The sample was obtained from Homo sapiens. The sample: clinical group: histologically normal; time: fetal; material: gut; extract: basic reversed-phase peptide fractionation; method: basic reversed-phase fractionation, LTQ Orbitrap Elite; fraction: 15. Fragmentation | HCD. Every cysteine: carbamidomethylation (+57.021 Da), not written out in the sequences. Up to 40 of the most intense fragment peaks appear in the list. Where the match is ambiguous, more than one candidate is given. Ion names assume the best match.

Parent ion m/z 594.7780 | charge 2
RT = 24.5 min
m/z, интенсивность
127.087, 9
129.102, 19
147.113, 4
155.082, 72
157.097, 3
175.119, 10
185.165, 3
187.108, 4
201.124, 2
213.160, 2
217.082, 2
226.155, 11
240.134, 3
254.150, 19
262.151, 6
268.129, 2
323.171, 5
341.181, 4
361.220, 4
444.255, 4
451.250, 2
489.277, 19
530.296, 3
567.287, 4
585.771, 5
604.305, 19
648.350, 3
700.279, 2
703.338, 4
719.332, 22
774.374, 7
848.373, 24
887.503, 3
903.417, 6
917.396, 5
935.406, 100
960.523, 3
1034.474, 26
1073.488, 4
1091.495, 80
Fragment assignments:
127.087  a2
129.102  int(GV-CO)
155.082  b2
157.097  int(GV)
175.119  y1
187.108  int(VS)
217.082  int(SE)
226.155  a3
254.150  b3
262.151  y2
323.171  b4-H2O
341.181  b4
361.220  y3
489.277  y4
585.771  p-H2O^2+
604.305  y5
700.279  b7
719.332  y6
848.373  y7
917.396  y8-H2O
935.406  y8
1034.474  y9
1073.488  y10-H2O
1091.495  y10
ID: PGVSEDDQVSR
Probability: 0.99
Not ruled out: nothing close
PTMs: none; Error: -0.3 ppm; Matched intensity: 90%; Protein: UDP-glucose 6-dehydrogenase (UGDH, O60701); Location: 383-393; Species: Homo sapiens